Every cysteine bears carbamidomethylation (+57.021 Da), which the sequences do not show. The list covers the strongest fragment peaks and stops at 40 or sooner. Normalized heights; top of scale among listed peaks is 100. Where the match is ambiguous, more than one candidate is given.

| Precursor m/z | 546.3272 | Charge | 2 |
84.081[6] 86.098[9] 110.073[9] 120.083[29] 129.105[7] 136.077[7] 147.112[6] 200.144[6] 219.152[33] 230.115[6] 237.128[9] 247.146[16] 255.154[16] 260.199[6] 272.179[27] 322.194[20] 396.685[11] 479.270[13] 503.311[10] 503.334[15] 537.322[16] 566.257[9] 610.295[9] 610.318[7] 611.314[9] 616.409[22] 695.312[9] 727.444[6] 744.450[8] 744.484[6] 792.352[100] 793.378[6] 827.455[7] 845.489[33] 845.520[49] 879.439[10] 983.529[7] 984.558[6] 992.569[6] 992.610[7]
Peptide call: VFTQLGSVLK, almost certain
Modifications: none | Elemental formula: C51H86N12O14 | Error: +1.1 ppm | Cleavages seen: 7 of 9 | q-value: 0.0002 | Protein: Protein arginine methyltransferase NDUFAF7, mitochondrial (NDUFAF7, Q7L592) | Residues: 137-146 | Protein's organism: Homo sapiens
Identified fragments: {"imm(K-NH3)": 84.081, "imm(L/I)": 86.098, "imm(F)": 120.083, "y1": 147.112, "a2": 219.152, "b2": 247.146, "y2": 260.199, "y5": 503.311, "parent-H2O++": 537.322, "y6": 616.409, "y7-NH3": 727.444, "y7": 744.450, "y8": 845.520, "y9": 992.569}

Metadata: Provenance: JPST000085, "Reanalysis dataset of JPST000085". In terms of species, the sample is from Homo sapiens. Sample conditions: strain: 585A1 induced pluripotent stem cell line; material: cells. Enzymatic digestion was performed using trypsin. The mass spectrometer used for acquisition was TripleTOF 5600.